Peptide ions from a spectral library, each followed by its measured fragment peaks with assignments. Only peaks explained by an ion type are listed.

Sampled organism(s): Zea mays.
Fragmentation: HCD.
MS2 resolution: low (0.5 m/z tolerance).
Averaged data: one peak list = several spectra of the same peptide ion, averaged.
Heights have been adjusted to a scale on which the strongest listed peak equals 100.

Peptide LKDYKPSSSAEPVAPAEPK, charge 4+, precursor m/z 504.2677
129.1	94	y(1)-H2O
136.1	19	imm. Y
147.0	20	y(1)
214.1	9	a(2)
226.1	18	y(2)-H2O
242.1	16	b(2)
244.1	100	y(2)
271.2	56	y(5)²⁺
357.1	13	b(3)
444.1	19	y(4)
520.2	16	b(4)
539.3	31	b(10)²⁺
541.2	93	y(5)
542.2	31	y(5) isotope
603.9	87	b(11)²⁺
612.2	44	y(6)
613.2	16	y(6) isotope
648.3	12	b(5)
652.4	31	b(12)²⁺
808.3	10	y(8)
1077.4	12	b(10)
1078.5	10	b(10) isotope
1206.5	9	b(11)
Confidence: 99%

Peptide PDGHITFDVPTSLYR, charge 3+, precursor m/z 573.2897
175.2	13	y(1)
311.3	10	b(6)²⁺
321.2	6	y(2)-NH3
379.3	10	a(4)
409.4	3	y(7)-H2O²⁺
520.4	21	b(5)
538.4	32	y(4)
539.4	9	y(4) isotope
621.4	12	b(6)
639.5	45	y(5)
718.5	16	y(6)-H2O
736.5	100	y(6)
737.5	36	y(6) isotope
768.5	6	b(7)
817.5	4	y(7)-H2O
818.6	6	y(7)-NH3
835.6	7	y(7)
865.5	7	b(8)-H2O
883.5	37	b(8)
884.5	16	b(8) isotope
950.6	5	y(8)
982.5	8	b(9)
983.5	4	b(9) isotope
Confidence: 99%

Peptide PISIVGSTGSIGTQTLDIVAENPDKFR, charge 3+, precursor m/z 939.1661
120.1	17	imm. F
175.1	18	y(1)
183.1	67	a(2)
211.1	32	b(2)
280.1	33	b(3)-H2O
298.1	56	b(3)
322.2	9	y(2)
393.2	33	b(4)-H2O
411.2	32	b(4)
450.2	26	y(3)
451.2	9	y(3) isotope
510.2	17	b(5)
538.3	8	y(9)²⁺
662.3	24	y(5)
759.4	11	y(13)²⁺ or y(6)-NH3
776.3	24	y(6)
902.6	24	y(16)²⁺
905.4	24	y(7)
906.7	42	y(26)³⁺
959.5	13	y(17)²⁺ or y(8)-NH3
976.5	45	y(8)
977.5	22	y(8) isotope
1002.5	10	y(18)²⁺
1031.2	33	y(19)²⁺
1075.5	44	y(9)
1076.6	18	y(9) isotope
1081.7	28	y(20)²⁺
1153.8	100	y(22)²⁺
1188.6	23	y(10)
1189.5	14	y(10) isotope
1203.3	70	y(23)²⁺
1259.7	14	y(24)²⁺
1303.0	20	y(25)²⁺
1303.7	52	y(11)
1304.7	13	y(11) isotope
1350.7	8	y(26)-H2O²⁺
1416.7	16	y(12)
1417.7	8	y(12) isotope
1517.8	10	y(13)
1518.8	8	y(13) isotope
Confidence: 98%

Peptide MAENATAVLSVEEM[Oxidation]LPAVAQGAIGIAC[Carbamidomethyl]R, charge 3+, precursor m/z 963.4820
157.1	18	y(1)-H2O
175.1	24	y(1)
304.1	35	a(3)
406.2	35	y(3)
517.2	14	b(5)
519.2	15	y(4)
576.3	43	y(5)
642.4	33	y(13)²⁺
671.3	16	y(6)-H2O or b(7)-H2O
672.3	16	b(7)-NH3 or y(6)-NH3
689.3	33	b(7) or y(6)
760.4	19	y(7)
770.3	21	b(8)-H2O
788.4	26	b(8)
817.4	46	y(8)
818.4	19	y(8) isotope
901.5	24	b(9) or y(17)²⁺
945.5	55	y(9)
946.5	17	y(9) isotope
1016.5	56	y(10)
1017.5	45	y(10) isotope
1115.6	25	y(11)
1116.6	18	y(11) isotope
1283.6	100	y(13)
1284.6	62	y(13) isotope
Confidence: 98%

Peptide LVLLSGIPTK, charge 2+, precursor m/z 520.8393
147.1	9	y(1)
185.2	86	a(2)
213.2	57	b(2)
230.2	3	y(2)-H2O
248.2	7	y(2)
258.2	6	y(5)²⁺
326.3	15	b(3)
345.3	100	y(3)
439.4	2	b(4)
458.4	3	y(4)
515.4	10	y(5)
516.4	2	y(5) isotope
602.5	50	y(6)
603.4	9	y(6) isotope
697.5	2	y(7)-H2O
715.5	34	y(7)
716.5	7	y(7) isotope
810.6	2	y(8)-H2O
828.6	69	y(8)
829.6	16	y(8) isotope
927.7	5	y(9)
928.7	1	y(9) isotope
Confidence: 99%